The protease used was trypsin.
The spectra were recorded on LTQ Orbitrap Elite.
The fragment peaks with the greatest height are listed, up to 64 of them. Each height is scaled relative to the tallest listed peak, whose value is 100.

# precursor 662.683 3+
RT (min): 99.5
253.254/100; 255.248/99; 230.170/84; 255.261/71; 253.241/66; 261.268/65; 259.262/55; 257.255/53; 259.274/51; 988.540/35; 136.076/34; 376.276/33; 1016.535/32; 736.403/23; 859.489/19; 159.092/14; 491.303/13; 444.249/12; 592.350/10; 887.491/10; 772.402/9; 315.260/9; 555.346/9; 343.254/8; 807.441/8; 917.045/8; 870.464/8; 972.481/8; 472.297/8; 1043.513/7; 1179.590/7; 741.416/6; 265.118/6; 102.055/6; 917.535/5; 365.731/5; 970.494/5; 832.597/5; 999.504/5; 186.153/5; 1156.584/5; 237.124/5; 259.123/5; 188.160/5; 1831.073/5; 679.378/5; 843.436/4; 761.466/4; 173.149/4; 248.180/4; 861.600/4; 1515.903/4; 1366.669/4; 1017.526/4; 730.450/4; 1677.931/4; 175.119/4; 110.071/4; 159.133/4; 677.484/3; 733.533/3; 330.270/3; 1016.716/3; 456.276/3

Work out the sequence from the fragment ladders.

Charge 3+ and m/z 662.683 put the neutral mass of the precursor at 1985.027 Da.

Take water plus a proton (19.018) as the start and read the y series from the C-terminus:
y1 376.276: +357.258 = K(+229.16)
y2 491.303: +115.027 = D
y3 592.350: +101.047 = T
y4 679.378: +87.028 = S
y5 736.403: +57.025 = G
y6 807.441: +71.038 = A
y7 970.494: +163.053 = Y
Subtracting the last y ion from MH+: 1015.54 = a gap, not read here

b ladder as read from the N-terminus, with a proton (1.007) as the base:
b ion 887.491: +886.484 = a gap, not read here
b ion 1016.535: +129.044 = E
b ion 1179.590: +163.055 = Y

Sequence with mass gaps: [886.484 Da]EYAGSTDK(+229.16).

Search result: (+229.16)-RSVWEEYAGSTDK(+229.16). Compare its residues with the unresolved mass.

886.484 = (+229.16)-RSVWE (calculated 886.486)
Calculated mass 1985.026 Da; observed 1985.027 Da.

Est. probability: 0.99
Ion assignments: cleaved tag (230.170); a_6 (988.540); imm(Y) (136.076); y_1 (376.276); b_6 (1016.535); y_5 (736.403); imm(W) (159.092); y_2 (491.303); b_5²⁺ (444.249); y_3 (592.350); b_5 (887.491); b_3-NH3 (555.346); y_6 (807.441); b_5-NH3 (870.464); b_7 (1179.590); imm(E) (102.055); y_7 (970.494); b_6-NH3 (999.504); y_4 (679.378); b_2-NH3 (456.276)